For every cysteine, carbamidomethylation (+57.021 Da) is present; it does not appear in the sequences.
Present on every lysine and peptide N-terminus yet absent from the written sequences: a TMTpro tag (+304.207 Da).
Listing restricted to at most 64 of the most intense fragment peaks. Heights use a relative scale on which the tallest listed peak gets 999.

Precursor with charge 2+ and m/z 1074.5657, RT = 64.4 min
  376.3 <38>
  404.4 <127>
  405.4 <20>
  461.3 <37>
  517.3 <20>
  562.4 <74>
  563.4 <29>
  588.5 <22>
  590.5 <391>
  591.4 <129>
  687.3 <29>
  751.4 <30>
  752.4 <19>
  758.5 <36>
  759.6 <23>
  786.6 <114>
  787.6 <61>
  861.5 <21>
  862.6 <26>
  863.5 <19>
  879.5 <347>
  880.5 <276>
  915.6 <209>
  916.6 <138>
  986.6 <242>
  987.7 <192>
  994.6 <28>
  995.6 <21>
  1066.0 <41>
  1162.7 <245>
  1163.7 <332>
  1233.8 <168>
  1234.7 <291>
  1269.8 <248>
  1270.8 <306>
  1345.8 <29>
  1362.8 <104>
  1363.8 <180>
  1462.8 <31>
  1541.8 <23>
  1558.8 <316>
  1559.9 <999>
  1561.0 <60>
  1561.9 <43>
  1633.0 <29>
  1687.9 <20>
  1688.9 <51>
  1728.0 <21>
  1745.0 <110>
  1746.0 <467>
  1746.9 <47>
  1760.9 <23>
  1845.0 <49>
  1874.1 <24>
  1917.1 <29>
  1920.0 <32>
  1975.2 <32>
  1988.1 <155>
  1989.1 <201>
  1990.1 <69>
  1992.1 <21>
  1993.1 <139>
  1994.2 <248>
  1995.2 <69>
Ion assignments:
590.5: b3
879.5: y8
1558.8: y15
1269.8: b10
1162.7: y11
986.6: b7
915.6: b6
987.7: b7 isotope
1233.8: y12
916.6: b6 isotope
591.4: b3 isotope
404.4: b1
786.6: b5
1745.0: y17
1362.8: y13
562.4: a3
787.6: b5 isotope
1688.9: b14
1845.0: a16
376.3: a1
461.3: b2
758.5: a5
751.4: y7
1345.8: y13-NH3
687.3: b4
994.6: y9
862.6: y8-NH3
1541.8: y15-NH3
588.5: y6
995.6: y9 isotope
1728.0: y17-NH3
861.5: y8-H2O
1687.9: y16
405.4: b1 isotope
517.3: y5
752.4: y7 isotope
Likeliest peptide: VGEPVEAPADQYAGAITR 0.99
Modified residues: only the fixed ones; Formula: C88[13C]7H151N23[15N]2O31; Error: -0.7 ppm; Matched intensity: 47%; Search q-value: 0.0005; Protein match: 1-acyl-sn-glycerol-3-phosphate acyltransferase (DEJ51_02855, A0A5P2DGN8); Location: 175-192; Organism: Streptomyces venezuelae; Measured neutral mass: 2147.117 Da; Residues the ladder does not order: P8-A9, A15-R18

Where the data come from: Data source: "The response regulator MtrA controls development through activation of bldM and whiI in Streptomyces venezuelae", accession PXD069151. The sample analysed here came from Streptomyces venezuelae. Sample details: strain: NRRL B-65442; material: mycelium from agar colonies; time: 5 days; mixed channels: wild type and mtrA deletion, each on MYM agar and R2YE agar; genome: NZ_CP018074.1. For digestion, trypsin was used. Measured on Orbitrap Eclipse (CID). Fragment tolerance: 0.5 m/z.